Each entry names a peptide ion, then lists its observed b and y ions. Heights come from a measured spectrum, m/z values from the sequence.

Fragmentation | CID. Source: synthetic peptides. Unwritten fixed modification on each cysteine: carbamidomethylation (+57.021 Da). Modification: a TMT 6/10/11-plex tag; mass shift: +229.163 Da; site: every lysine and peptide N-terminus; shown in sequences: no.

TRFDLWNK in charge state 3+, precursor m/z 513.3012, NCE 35
862.498: 1 <b5>; 789.482: 25 <y4>; 749.414: 2 <b4>; 676.398: 10 <y3>; 581.814: 8 <b7++>; 524.792: 3 <b6++>; 490.319: 19 <y2>; 431.753: 6 <b5++>;
376.276: 9 <y1>; 375.211: 100 <b4++>; 317.697: 1 <b3++>; 244.163: 3 <b2++>

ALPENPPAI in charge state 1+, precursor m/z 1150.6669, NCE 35
1019.572: 17 <b8>; 948.535: 1 <b7>; 851.482: 19 <b6>; 850.467: 9 <y8>; 754.430: 100 <b5>; 737.383: 35 <y7>; 640.330: 22 <y6>; 511.287: 4 <y5>;
414.291: 22 <b2>; 397.245: 15 <y4>

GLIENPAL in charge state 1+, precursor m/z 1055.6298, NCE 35
924.535: 30 <b7>; 853.498: 12 <b6>; 756.445: 100 <b5>; 642.402: 47 <b4>; 513.360: 20 <b3>; 400.276: 15 <b2>

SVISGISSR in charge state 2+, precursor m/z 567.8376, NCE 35
960.556: 26 <b8>; 873.524: 55 <b7>; 818.473: 54 <y8>; 786.492: 100 <b6>; 719.405: 75 <y7>; 673.408: 82 <b5>; 616.387: 28 <b4>; 606.321: 59 <y6>;
529.355: 61 <b3>; 519.289: 25 <y5>; 462.267: 6 <y4>; 416.271: 54 <b2>; 349.183: 9 <y3>; 317.202: 47 <b1>; 262.151: 6 <y2>; 231.637: 2 <y4++>;
175.119: 17 <y1>

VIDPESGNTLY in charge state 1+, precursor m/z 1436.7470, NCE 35
1255.673: 54 <b10>; 1142.589: 26 <b9>; 1108.516: 2 <y10>; 1041.541: 17 <b8>; 995.432: 2 <y9>; 927.498: 8 <b7>; 880.405: 26 <y8>; 870.477: 7 <b6>;
783.445: 15 <b5>; 654.309: 2 <y6>; 557.350: 100 <b3>; 442.323: 5 <b2>

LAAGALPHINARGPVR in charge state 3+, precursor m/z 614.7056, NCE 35
1116.638: 3 <y10>; 1073.667: 3 <b9>; 1019.586: 1 <y9>; 960.583: 7 <b8>; 882.527: 5 <y8>; 834.499: 100 <b15++>; 823.524: 4 <b7>; 784.965: 9 <b14++>;
769.443: 5 <y7>; 750.431: 61 <y15++>; 736.438: 7 <b13++>; 726.471: 67 <b6>; 714.913: 42 <y14++>; 707.928: 20 <b12++>; 679.394: 26 <y13++>; 655.400: 5 <y6>;
650.883: 8 <y12++>; 629.877: 11 <b11++>; 584.363: 9 <y5>; 558.823: 36 <y10++>; 542.350: 33 <b4>; 537.337: 14 <b9++>; 510.297: 4 <y9++>; 485.328: 15 <b3>;
480.795: 41 <b8++>; 441.767: 7 <y8++>; 428.262: 18 <y4>; 414.291: 24 <b2>; 385.225: 4 <y7++>; 371.240: 3 <y3>; 343.254: 26 <b1>; 328.204: 9 <y6++>;
175.119: 5 <y1>

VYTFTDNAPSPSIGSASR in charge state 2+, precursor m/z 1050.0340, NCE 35
1924.949: 3 <b17>; 1770.829: 22 <y17>; 1622.826: 4 <b13>; 1607.766: 15 <y16>; 1509.742: 2 <b12>; 1506.718: 15 <y15>; 1359.650: 20 <y14>; 1325.657: 12 <b10>;
1258.602: 14 <y13>; 1238.625: 2 <b9>; 1143.575: 100 <y12>; 1141.573: 49 <b8>; 1070.536: 25 <b7>; 1029.532: 21 <y11>; 958.495: 77 <y10>; 956.493: 90 <b6>;
861.442: 5 <y9>; 841.466: 11 <b5>; 774.410: 21 <y8>; 740.418: 14 <b4>; 677.358: 2 <y7>; 593.350: 15 <b3>; 590.326: 4 <y6>; 492.302: 17 <b2>;
477.242: 7 <y5>; 420.220: 1 <y4>; 329.239: 11 <b1>

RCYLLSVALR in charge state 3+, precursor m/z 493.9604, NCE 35
1192.671: 2 <b8>; 1094.603: 1 <y9>; 1022.565: 1 <b6>; 935.533: 3 <b5>; 934.572: 4 <y8>; 822.449: 4 <b4>; 771.509: 5 <y7>; 709.365: 1 <b3>;
658.425: 27 <y6>; 653.381: 36 <b9++>; 596.839: 100 <b8++>; 561.321: 38 <b7++>; 547.805: 12 <y9++>; 546.302: 18 <b2>; 545.341: 45 <y5>; 511.786: 23 <b6++>;
468.270: 17 <b5++>; 458.309: 16 <y4>; 411.728: 19 <b4++>; 386.271: 2 <b1>; 359.240: 13 <y3>; 355.186: 11 <b3++>; 329.716: 6 <y6++>; 288.203: 2 <y2>;
273.174: 7 <y5++>; 229.658: 1 <y4++>; 193.639: 3 <b1++>; 175.119: 14 <y1>

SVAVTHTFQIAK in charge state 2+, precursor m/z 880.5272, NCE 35
1443.852: 9 <y11>; 1384.779: 20 <b11>; 1344.784: 32 <y10>; 1313.741: 24 <b10>; 1273.747: 28 <y9>; 1200.657: 33 <b9>; 1174.678: 100 <y8>; 1073.630: 77 <y7>;
1072.599: 13 <b8>; 936.572: 61 <y6>; 925.530: 27 <b7>; 835.524: 74 <y5>; 824.483: 25 <b6>; 722.430: 9 <y11++>; 692.893: 5 <b11++>; 688.456: 41 <y4>;
687.424: 65 <b5>; 672.896: 7 <y10++>; 657.374: 4 <b10++>; 637.377: 2 <y9++>; 600.832: 8 <b9++>; 587.843: 3 <y8++>; 586.376: 83 <b4>; 560.397: 27 <y3>;
536.803: 5 <b8++>; 487.308: 93 <b3>; 468.789: 4 <y6++>; 463.269: 3 <b7++>; 447.313: 48 <y2>; 416.271: 45 <b2>; 376.276: 38 <y1>; 317.202: 23 <b1>